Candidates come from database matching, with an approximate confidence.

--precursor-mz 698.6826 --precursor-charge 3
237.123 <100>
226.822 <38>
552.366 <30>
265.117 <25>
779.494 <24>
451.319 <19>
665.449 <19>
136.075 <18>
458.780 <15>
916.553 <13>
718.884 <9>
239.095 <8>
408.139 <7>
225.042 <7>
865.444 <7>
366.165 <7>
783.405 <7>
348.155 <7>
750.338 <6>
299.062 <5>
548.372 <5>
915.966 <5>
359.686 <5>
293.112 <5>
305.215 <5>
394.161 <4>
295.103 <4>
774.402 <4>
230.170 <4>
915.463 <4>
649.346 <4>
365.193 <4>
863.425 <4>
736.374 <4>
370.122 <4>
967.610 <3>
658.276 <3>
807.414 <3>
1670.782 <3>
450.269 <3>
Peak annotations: 451.319: y1 +K[TMTpro]; 552.366: y2 +T; 665.449: y3 +L; 779.494: y4 +N; 916.553: y5 +H; 458.780: y5++; 718.884: y9++; 783.405: y10++ +E; 915.463: y12++ +TY; 265.117: b2 +TY; 366.165: b3 +T; 658.276: b5 +YE; 450.269: y5-NH3++; 774.402: y10-H2O++; 348.155: b3-H2O; 237.123: a2; 293.112: internal-YE; 365.193: internal-LHN; 394.161: internal-TYE; 408.139: internal-EYD; 136.075: imm. Y; 305.215: intact tag; 915.966: y12++ isotope
Rank 1: TYTYEYDELHNLTK[TMTpro] [0.99]
PTMs: a TMTpro tag on K14
Molecular formula: C89[13C]7H141N19[15N]2O31
Theoretical neutral mass: 2093.0278 Da
Precursor error: -0.9 ppm
Matched intensity: 75%
Bonds covered: 9 of 13
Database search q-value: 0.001
Observed mass: 2093.026 Da
Order not fixed by the main ion series: T1-Y2, Y6-L9

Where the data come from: Proteolysis: trypsin. Measured on Orbitrap Fusion Lumos.